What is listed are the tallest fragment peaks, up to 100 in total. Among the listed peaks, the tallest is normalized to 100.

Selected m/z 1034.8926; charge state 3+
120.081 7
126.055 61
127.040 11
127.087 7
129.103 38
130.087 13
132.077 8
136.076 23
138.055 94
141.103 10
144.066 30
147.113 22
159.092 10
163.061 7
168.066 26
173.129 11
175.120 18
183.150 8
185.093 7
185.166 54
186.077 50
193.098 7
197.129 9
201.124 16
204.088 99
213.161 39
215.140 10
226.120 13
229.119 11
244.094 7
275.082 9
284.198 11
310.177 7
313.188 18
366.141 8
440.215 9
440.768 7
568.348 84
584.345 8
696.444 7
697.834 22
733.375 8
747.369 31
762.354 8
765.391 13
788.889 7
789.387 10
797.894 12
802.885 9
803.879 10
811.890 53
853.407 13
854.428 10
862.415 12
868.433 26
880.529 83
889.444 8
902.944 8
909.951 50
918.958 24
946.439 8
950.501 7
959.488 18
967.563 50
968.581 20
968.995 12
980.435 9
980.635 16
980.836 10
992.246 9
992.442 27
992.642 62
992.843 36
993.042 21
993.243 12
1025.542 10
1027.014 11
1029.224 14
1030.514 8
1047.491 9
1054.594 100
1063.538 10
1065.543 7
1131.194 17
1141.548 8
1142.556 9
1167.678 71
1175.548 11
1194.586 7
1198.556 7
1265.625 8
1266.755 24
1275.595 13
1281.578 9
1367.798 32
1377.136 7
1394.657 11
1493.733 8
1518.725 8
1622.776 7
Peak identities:
1054.594 → y11
568.348 → y6
880.529 → y9
1167.678 → y12
185.166 → a2
811.890 → b15 2+
967.563 → y10
909.951 → b17-H2O 2+
213.161 → b2
129.103 → y1-H2O
1367.798 → y14
747.369 → b14 2+
868.433 → b16 2+
1266.755 → y13
918.958 → b17 2+
697.834 → b13 2+
147.113 → y1
959.488 → b18-H2O 2+
313.188 → int. PSK
201.124 → int. TV
130.087 → y1-NH3
765.391 → b7
173.129 → int. TV-CO
229.119 → int. EV
284.198 → b3
1394.657 → b13
215.140 → int. IT
197.129 → int. IT-H2O
802.885 → b15-H2O 2+
1493.733 → b14
1265.625 → b12
584.345 → y12 2+
244.094 → int. NE
696.444 → y7
1194.586 → b11
440.768 → y9 2+
1622.776 → b15
185.093 → int. SP
1065.543 → b10
Peptide call: IVATNEHGKDEAEVEITVLSSPSKPGGPLK - 0.99
Molecular formula: C135H224N36O47 | Precursor error: +10.1 ppm | Share of listed intensity explained: 50% | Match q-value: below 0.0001 | Source protein: Hemolin (A0A8R2M820) | Location: 3939-3968

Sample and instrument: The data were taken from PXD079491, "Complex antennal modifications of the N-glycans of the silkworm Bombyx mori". The material is from Bombyx mori. Sample conditions: extract: HILIC glycopeptide enrichment, trypsin in-solution digest. The digest was prepared with trypsin. Precursors were fragmented using HCD; instrument: Q Exactive HF.